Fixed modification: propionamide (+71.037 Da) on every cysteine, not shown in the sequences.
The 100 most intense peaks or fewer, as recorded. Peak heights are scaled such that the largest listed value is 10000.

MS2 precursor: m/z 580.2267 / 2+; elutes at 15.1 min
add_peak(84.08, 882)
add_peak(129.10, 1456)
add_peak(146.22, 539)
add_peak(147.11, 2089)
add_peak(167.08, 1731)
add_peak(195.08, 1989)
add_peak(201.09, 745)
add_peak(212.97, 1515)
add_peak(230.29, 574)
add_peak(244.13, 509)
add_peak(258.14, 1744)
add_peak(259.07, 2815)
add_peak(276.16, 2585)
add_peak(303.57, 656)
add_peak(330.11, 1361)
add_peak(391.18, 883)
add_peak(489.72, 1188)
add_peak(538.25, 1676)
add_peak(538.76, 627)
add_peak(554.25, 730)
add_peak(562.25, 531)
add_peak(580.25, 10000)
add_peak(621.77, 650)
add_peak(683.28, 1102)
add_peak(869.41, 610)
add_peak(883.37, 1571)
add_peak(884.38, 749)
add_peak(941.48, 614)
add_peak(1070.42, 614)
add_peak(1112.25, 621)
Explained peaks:
  147.11 y1 +K
  276.16 y2 +E
  391.18 y3 +D
  554.25 y4 +Y
  683.28 y5 +E
  883.37 y7 +AE
  129.10 y1-H2O
  258.14 y2-H2O
  259.07 b2-H2O
  330.11 b3-H2O
  201.09 internal-AE
  84.08 K-NH3 immonium
  884.38 y7 13C
Match: EM[+15.9949]AEEYDEK
ID confidence: high, 99%
Modified residues: oxidation on M2
Formula: C47H70N10O22S
Theoretical neutral mass: 1158.4387 Da
Mass error: +0.1 ppm
Matched intensity: 43%
Bond coverage: 6 of 8
Protein: Protein DPCD (DPCD, Q24K21)
Protein positions: 35-43

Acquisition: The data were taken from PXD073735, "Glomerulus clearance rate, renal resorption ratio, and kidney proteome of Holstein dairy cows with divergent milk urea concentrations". Sample origin: Bos taurus. Recorded for this sample: strain: German Holstein; material: kidney cortex and medulla; medium: total mixed ration, 15% crude protein. Proteins were cut into peptides with trypsin. Instrument for these spectra: Q Exactive HF.